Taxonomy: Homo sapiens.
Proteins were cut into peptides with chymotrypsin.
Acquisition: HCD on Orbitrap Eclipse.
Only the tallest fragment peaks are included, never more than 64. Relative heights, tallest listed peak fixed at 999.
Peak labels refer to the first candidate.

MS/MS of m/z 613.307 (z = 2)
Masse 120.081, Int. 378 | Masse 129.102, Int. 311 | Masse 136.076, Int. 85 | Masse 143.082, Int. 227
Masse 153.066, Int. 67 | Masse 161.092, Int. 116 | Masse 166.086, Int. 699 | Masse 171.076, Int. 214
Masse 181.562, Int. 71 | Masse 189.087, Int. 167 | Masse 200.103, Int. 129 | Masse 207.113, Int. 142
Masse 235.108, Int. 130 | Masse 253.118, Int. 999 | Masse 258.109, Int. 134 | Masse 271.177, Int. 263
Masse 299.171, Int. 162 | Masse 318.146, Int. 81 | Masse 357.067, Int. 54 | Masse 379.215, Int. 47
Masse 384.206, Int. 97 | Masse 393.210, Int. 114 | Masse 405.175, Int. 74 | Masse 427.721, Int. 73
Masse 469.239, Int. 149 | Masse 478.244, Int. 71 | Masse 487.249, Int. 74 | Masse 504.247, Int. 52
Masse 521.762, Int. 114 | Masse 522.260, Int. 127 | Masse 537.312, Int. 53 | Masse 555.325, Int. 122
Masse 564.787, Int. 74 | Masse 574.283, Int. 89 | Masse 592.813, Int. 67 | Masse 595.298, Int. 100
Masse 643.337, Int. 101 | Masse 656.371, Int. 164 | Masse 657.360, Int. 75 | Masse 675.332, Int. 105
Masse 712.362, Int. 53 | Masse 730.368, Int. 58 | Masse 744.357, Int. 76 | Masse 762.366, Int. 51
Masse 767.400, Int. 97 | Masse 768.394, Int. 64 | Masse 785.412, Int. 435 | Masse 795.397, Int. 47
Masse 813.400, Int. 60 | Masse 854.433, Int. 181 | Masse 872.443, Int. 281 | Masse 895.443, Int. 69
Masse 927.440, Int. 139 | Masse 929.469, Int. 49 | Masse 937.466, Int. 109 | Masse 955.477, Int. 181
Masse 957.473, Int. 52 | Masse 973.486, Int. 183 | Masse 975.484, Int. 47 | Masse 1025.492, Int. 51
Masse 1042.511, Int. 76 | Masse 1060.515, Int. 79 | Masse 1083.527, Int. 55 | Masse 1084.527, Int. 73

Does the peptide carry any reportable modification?
No reportable modification.

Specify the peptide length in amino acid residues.
The peptide is 12 residues long.

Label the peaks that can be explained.
| m/z | ion |
|---|---|
| 120.081 | imm(F) |
| 143.082 | b2 |
| 161.092 | internal ST-CO |
| 166.086 | y1 |
| 171.076 | internal ST-H2O |
| 189.087 | internal ST |
| 200.103 | b3 |
| 235.108 | y2-H2O |
| 253.118 | y2 |
| 271.177 | a4 |
| 299.171 | b4 |
| 384.206 | b8-H2O²⁺ |
| 393.210 | b8²⁺ |
| 427.721 | b9-H2O²⁺ |
| 478.244 | b10-H2O²⁺ |
| 487.249 | b10²⁺ |
| 521.762 | b11-H2O²⁺ |
| 522.260 | b11-H2O²⁺ 13C |
| 537.312 | b6-H2O |
| 555.325 | b6 |
| 656.371 | b7 |
| 767.400 | b8-H2O |
| 768.394 | b8-NH3 |
| 785.412 | b8 |
| 854.433 | b9-H2O |
| 872.443 | b9 |
| 927.440 | y8 |
| 955.477 | b10-H2O |
| 973.486 | b10 |
| 1042.511 | b11-H2O |
| 1060.515 | b11 |
| 1083.527 | y10 |
| 1084.527 | y10 13C |

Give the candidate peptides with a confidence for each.
AAGVKQTESTSF 0.99

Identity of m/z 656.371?
m/z 656.371, ion b7, the first 7 residues (AAGVKQT), charge 1+.

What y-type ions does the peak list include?
y1, y2, y8 and y10.

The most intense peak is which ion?
The peak at m/z 253.118 is assigned to y2, which represents the last 2 residues (SF), charge 1+.

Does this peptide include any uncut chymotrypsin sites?
Missed sites: 0.